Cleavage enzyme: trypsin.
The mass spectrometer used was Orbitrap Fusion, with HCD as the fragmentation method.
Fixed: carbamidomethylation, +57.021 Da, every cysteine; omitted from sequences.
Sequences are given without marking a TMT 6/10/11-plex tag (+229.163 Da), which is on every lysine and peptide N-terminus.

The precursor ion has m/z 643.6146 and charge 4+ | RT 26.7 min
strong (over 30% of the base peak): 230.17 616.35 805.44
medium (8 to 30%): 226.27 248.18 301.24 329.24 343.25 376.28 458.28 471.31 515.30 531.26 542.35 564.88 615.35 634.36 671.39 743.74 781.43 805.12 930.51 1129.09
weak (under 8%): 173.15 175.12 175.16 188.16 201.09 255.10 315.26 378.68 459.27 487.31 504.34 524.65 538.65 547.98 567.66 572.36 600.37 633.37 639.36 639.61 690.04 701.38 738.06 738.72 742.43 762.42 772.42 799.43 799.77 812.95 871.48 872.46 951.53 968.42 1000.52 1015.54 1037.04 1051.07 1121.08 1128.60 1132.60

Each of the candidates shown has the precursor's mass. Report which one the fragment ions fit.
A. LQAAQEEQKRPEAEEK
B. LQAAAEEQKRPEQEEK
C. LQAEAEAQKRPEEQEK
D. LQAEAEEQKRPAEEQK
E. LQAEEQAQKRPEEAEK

Choose D, LQAEAEEQKRPAEEQK. Matching the b and y ions to the spectrum gives 8 for A, 9 for B, 14 for C, 20 for D and 9 for E.

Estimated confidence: very high, 99%
Annotation:
ion	m/z
y1	376.28
y2	504.34
y3	633.37
y4	762.42
y6	930.51
y9^3	524.65
y10^3	567.66
y12^3	634.36
y13^2	1015.54
y14^2	1051.07
y15^3	743.74
b1	343.25
b2	471.31
b3	542.35
b4	671.39
b5	742.43
b6	871.48
b7	1000.52
b10^3	547.98
b14^3	690.04
y2-NH3	487.31
y3-NH3	616.35
b10-NH3^2	812.95
a1	315.26
precursor-NH3^4	639.36
AE internal	201.09
whole tag	230.17
precursor-NH3^4 13C	639.61